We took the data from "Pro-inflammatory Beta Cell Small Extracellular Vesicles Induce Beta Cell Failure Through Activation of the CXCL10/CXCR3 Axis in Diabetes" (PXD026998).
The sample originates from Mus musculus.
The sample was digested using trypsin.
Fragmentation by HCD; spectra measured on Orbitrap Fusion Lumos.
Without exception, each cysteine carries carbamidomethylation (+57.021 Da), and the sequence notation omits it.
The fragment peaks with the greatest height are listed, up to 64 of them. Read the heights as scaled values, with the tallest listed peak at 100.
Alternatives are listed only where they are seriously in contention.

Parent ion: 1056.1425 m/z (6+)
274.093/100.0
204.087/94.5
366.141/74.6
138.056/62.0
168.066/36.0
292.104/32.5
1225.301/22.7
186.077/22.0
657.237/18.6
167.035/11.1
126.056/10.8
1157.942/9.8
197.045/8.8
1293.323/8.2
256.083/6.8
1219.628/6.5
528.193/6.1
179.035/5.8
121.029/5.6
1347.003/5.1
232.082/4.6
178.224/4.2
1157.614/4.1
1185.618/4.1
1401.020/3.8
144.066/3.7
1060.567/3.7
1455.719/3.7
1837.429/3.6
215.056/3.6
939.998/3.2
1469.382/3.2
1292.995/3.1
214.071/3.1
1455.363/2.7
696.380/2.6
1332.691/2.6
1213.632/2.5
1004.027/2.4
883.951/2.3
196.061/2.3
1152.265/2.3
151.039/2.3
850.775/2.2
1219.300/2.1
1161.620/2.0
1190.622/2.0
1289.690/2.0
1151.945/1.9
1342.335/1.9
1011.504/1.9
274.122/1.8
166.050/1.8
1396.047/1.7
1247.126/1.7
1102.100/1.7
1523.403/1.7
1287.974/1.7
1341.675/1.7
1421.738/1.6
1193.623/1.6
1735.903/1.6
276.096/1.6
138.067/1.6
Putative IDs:
* GFQHLLHTLNQPNHQLQLTTGNGLFIN[Glycan:HexNAc5Hex6NeuAc3]ESAK, 90%
Chemical formula: C263H416N54O125; Calculated monoisotopic mass: 6330.7855 Da; Precursor mass error: +4.1 ppm; Intensity explained: 81%; Backbone bonds with an ion: 8 of 30; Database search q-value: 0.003; Source protein: Alpha-1-antiproteinase (SERPINA1, P34955); Observed mass: 6330.811 Da; Stretches of unproven order: G1-L6, H7-N10, P12-L16, T19-N22, L24-K31
Fragment annotation: {"b6": 696.380, "b10": 1161.620, "b11": 1289.690, "b16++": 939.998, "b17++": 1004.027, "b18++": 1060.567, "b22++": 1247.126, "b23+++": 850.775, "b19-H2O++": 1102.100, "HexNAc fragment oxonium": 138.056, "HexNAc fragment oxonium": 144.066, "HexNAc-2H2O oxonium": 168.066, "HexNAc-H2O oxonium": 186.077, "HexNAc oxonium": 204.087, "NeuAc-H2O oxonium": 274.093, "NeuAc oxonium": 292.104, "HexHexNAc oxonium": 366.141, "Hex2HexNAc oxonium": 528.193, "HexHexNAcNeuAc oxonium": 657.237, "Y0+++": 1157.614, "Y1+++": 1225.301, "Y2+++": 1292.995, "Y3+++": 1347.003, "Y4+++": 1401.020, "Y0++": 1735.903, "Y1++": 1837.429, "Y0+++ iso1": 1157.942, "Y2+++ iso1": 1293.323}